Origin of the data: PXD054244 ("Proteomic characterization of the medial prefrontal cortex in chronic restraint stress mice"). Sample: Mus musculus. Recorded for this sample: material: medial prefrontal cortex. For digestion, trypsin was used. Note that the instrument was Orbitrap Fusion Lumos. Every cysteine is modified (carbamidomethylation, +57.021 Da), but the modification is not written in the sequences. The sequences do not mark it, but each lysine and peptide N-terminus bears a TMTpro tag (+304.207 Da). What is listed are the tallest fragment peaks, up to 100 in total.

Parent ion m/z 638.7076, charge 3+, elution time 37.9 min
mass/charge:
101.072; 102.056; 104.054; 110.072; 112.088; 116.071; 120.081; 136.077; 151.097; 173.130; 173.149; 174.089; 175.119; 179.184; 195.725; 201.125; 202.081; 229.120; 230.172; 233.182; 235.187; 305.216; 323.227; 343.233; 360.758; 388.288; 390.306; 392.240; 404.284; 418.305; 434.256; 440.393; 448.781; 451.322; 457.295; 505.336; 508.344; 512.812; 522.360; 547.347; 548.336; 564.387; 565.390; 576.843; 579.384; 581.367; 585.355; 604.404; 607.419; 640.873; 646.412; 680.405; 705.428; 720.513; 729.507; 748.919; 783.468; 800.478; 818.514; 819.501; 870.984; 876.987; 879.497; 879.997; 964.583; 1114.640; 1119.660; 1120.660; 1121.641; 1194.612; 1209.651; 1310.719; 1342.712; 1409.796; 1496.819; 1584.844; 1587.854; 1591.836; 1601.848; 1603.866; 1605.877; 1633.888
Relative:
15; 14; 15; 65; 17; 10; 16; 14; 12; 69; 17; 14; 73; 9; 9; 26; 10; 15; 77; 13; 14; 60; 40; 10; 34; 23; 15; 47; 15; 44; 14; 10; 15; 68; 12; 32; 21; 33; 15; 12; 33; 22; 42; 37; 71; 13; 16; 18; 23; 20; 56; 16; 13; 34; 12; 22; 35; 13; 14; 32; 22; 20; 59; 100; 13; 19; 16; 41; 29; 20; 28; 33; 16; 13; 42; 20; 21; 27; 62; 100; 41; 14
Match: LSVTNMEDLKR, probability 99%
PTMs: only the fixed ones | Molecular formula: C70[13C]14H146N18[15N]4O25S | Theoretical neutral mass: 1913.0901 Da | Matched intensity: 25% | Bonds covered: 9 of 10 | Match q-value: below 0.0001 | Protein: Diacylglycerol lipase-beta (Daglb, Q91WC9) | Protein positions: 500-510 | Protein's organism: Mus musculus | Neutral mass: 1913.101 Da
Peak labels:
102.056,Imm-E
104.054,Imm-M
112.088,Imm-R-NH3
175.119,y1
305.216,whole tag
360.758,y3 2+
390.306,a1
418.305,b1
505.336,b2
604.404,b3
607.419,y2
720.513,y3
748.919,y10 2+
818.514,y4-NH3
819.501,b5
964.583,y5
1194.612,b8
1209.651,y7
1310.719,y8
1409.796,y9
1496.819,y10